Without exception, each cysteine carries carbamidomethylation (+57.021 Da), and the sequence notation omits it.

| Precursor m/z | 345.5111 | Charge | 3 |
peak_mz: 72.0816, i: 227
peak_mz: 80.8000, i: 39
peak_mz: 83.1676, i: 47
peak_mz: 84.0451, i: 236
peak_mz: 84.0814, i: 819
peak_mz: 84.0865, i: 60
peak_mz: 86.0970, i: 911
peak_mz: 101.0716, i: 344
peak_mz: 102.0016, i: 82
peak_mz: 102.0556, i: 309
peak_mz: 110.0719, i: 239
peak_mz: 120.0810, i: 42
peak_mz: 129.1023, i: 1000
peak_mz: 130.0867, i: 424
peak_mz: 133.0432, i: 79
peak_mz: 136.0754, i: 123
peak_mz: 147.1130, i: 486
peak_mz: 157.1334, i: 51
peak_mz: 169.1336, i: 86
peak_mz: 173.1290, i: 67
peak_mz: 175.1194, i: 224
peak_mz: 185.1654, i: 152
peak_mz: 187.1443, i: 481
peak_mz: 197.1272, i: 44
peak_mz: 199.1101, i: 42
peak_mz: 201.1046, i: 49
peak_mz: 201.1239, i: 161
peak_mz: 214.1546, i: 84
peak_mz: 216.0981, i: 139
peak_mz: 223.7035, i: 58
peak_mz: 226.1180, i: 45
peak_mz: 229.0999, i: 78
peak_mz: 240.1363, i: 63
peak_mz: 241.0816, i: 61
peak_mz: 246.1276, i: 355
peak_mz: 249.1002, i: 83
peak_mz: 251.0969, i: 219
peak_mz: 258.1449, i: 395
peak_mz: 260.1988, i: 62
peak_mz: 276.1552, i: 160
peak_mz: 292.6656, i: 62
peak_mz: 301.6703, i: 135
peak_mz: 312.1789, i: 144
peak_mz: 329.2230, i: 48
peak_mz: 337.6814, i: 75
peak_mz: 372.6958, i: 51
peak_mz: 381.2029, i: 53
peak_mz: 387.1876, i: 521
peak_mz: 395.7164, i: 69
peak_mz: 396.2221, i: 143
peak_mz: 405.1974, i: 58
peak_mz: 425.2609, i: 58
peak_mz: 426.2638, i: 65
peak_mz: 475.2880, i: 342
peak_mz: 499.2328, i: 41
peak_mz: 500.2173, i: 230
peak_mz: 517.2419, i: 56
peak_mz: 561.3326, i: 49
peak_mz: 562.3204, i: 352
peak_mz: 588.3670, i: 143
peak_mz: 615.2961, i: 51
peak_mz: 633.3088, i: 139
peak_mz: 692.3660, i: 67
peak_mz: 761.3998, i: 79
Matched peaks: 129.10 [y1-H2O], 86.10 [imm(L/I)], 84.08 [imm(K-NH3)], 387.19 [y3-H2O], 147.11 [y1], 130.09 [y1-NH3], 258.14 [y2-H2O], 246.13 [a2], 102.06 [imm(E)], 84.05 [imm(E-H2O)], 500.22 [b4-NH3], 276.16 [y2], 633.31 [y5], 761.40 [y6], 133.04 [a1], 405.20 [y3], 517.24 [b4], 381.20 [y6 2+], 372.70 [y6-NH3 2+], 615.30 [y5-H2O], 499.23 [b4-H2O]
Best candidate: CIKDLEEK
Reliability: 0.99
Not ruled out: none found
PTMs: only the fixed ones; Theoretical neutral mass: 1033.5114 Da; Measured neutral mass: 1033.511 Da; Order taken from the database: C1-I2

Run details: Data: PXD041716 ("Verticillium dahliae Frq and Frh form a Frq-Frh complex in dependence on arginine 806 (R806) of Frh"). Sample origin: Verticillium dahliae JR2. Sample conditions: strain: JR2; material: mycelium; medium: simulated xylem medium; time: 2 days; extract: GFP pull-down eluate. The digesting enzyme was trypsin. The spectra were recorded on Q Exactive HF. Peaks come from MaxQuant's processed lists, in which most multiply charged fragments are given as 1+.